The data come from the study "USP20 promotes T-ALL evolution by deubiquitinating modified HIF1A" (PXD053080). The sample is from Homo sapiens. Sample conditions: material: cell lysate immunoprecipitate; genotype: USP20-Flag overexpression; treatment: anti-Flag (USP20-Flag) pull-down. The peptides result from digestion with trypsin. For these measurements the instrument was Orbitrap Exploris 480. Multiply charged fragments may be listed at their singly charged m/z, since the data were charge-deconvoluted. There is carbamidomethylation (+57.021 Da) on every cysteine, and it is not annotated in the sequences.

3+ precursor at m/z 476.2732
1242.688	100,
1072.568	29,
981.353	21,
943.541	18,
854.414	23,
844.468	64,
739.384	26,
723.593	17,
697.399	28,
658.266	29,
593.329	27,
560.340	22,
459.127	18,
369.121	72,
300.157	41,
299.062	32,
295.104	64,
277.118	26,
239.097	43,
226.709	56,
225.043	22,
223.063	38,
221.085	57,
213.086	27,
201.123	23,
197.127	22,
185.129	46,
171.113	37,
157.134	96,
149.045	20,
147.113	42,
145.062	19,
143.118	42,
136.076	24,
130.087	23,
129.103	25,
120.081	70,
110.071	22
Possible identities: {"ALGLEVFHAGTALK": "almost certain"}
Mods: none; Chemical formula: C66H107N17O18; Calculated mass: 1425.7980 Da; Explained intensity: 52%; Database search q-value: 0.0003; Taxon: Homo sapiens; Peptide ends: one end was not made by the enzyme
Identified fragments:
ion	m/z
imm H	110.071
imm F	120.081
y_1-H2O	129.103
y_1-NH3	130.087
int. LG-CO	143.118
y_1	147.113
a_2	157.134
int. LG	171.113
b_2	185.129
int. GLE	300.157
y_6	560.340
y_11 2+	593.329
y_7	697.399
y_8	844.468
y_9	943.541
y_10	1072.568
y_12	1242.688